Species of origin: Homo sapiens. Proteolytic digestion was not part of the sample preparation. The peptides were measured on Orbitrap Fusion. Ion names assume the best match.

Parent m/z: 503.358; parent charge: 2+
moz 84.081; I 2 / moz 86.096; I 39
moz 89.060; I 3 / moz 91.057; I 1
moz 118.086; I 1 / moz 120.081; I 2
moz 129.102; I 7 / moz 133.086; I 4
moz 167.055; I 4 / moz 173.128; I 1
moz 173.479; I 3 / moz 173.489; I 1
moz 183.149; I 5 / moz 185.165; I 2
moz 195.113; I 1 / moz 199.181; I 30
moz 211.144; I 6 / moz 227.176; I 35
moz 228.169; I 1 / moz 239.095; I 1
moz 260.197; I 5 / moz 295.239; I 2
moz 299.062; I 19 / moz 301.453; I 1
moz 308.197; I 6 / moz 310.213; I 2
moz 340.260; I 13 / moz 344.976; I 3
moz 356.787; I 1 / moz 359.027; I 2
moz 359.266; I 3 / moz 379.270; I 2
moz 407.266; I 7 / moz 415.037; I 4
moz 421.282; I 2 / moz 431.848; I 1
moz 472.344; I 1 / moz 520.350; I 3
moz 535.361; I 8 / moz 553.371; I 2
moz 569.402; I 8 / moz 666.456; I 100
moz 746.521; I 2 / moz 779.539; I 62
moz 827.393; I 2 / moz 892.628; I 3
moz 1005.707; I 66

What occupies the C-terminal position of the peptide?
L/I, that is, leucine or isoleucine.

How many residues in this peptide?
It contains 9 residues.

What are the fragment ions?
y2 +KL = 260.197, y3 +V = 359.266, y5 +PI = 569.402, y6 +P = 666.456, y7 +L = 779.539, y8 +L = 892.628, b2 +LL = 227.176, b3 +L = 340.260, b7 = 746.521, a2 = 199.181, precursor = 1005.707, int. LP-CO = 183.149, int. PP = 195.113, int. LP = 211.144, int. VK = 228.169, int. LPP = 308.197, int. PIV = 310.213, int. PPIV = 407.266, int. LLPP = 421.282, int. PPIVK = 535.361, Imm-K-NH3 = 84.081, Imm-L/I = 86.096

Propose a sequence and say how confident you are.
{"LLLPPIVKL": 0.99}

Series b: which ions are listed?
b2, b3 and b7.

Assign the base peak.
m/z 666.456: y6, the last 6 residues (PPIVKL), charge 1+.

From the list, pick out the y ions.
y2, y3, y5, y6, y7 and y8.